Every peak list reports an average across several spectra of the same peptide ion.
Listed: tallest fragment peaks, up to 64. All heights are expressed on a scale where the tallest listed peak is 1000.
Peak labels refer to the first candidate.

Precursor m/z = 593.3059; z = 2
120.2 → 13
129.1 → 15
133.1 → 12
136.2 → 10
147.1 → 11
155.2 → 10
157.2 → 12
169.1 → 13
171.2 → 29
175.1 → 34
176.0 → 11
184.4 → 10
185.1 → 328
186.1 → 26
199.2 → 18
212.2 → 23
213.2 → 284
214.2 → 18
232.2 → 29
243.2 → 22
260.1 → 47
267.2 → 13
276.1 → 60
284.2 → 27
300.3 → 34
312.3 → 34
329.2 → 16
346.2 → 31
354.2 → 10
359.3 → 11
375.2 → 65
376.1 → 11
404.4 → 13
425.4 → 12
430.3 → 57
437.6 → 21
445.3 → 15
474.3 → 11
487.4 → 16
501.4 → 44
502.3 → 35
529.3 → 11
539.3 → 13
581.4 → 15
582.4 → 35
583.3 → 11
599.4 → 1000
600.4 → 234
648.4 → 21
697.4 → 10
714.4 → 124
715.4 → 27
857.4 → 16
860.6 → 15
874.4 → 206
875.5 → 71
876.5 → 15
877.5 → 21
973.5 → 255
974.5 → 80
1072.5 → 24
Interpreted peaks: 175.1 = y1 +R, 232.2 = y2 +G, 346.2 = y3 +N, 445.3 = y4 +V, 599.4 = y6 +PG, 300.3 = y6++, 714.4 = y7 +D, 874.4 = y8 +C[+57.0215], 437.6 = y8++, 973.5 = y9 +V, 1072.5 = y10 +V, 213.2 = b2 +IV, 312.3 = b3 +V, 582.4 = y6-NH3, 185.1 = a2, 284.2 = a3, 583.3 = y6-NH3 13C, 600.4 = y6 13C, 715.4 = y7 13C, 875.5 = y8 13C, 974.5 = y9 13C
Peptide call: IVVC[+57.0215]DPGVNGR, 0.99
Mods: carbamidomethylation on C4; Theoretical neutral mass: 1184.5972 Da; Backbone bonds with an ion: 9 of 10

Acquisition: Organism: Zea mays. Precursors were fragmented using HCD. MS2 resolution: low (0.5 m/z tolerance).